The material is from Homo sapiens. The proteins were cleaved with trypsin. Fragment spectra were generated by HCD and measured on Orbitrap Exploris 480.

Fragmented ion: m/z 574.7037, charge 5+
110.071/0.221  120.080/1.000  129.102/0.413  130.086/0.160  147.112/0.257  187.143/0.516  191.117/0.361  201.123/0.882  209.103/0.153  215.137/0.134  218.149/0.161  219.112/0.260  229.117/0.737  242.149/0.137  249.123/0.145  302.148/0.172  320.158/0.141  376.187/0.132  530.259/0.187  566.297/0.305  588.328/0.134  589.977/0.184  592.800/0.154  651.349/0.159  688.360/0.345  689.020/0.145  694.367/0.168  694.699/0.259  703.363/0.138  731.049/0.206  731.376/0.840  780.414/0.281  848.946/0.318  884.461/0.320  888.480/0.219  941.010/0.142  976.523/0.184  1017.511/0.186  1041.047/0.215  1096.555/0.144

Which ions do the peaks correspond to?
147.112 [y1], 218.149 [y2], 588.328 [y5], 703.363 [y6], 888.480 [y8], 1017.511 [y9], 688.360 [y12^2+], 780.414 [y14^2+], 848.946 [y15^2+], 566.297 [y15^3+], 884.461 [y16^2+], 589.977 [y16^3+], 941.010 [y17^2+], 976.523 [y18^2+], 651.349 [y18^3+], 1041.047 [y19^2+], 694.367 [y19^3+], 229.117 [b2], 376.187 [b3], 129.102 [y1-18], 130.086 [y1-17], 1096.555 [y20-17^2+], 530.259 [b5-18], 201.123 [a2], 187.143 [TL-28 internal], 191.117 [FA-28 internal], 209.103 [AH internal], 215.137 [TL internal], 219.112 [FA internal], 242.149 [LQ internal], 302.148 [FAT-18 internal], 320.158 [FAT internal], 110.071 [imm H], 120.080 [imm F], 694.699 [y19^3+ isotope]

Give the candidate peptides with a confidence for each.
VEFATLQEALAHALTEKEGKDQELAK (prob. 0.99)

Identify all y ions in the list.
y1, y2, y5, y6, y8, y9, y12, y14, y15, y16, y17, y18 and y19.

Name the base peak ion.
mz=120.080; ion=imm F; description=the immonium ion of phenylalanine

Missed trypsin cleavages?
2, C-terminal to K17 and K20.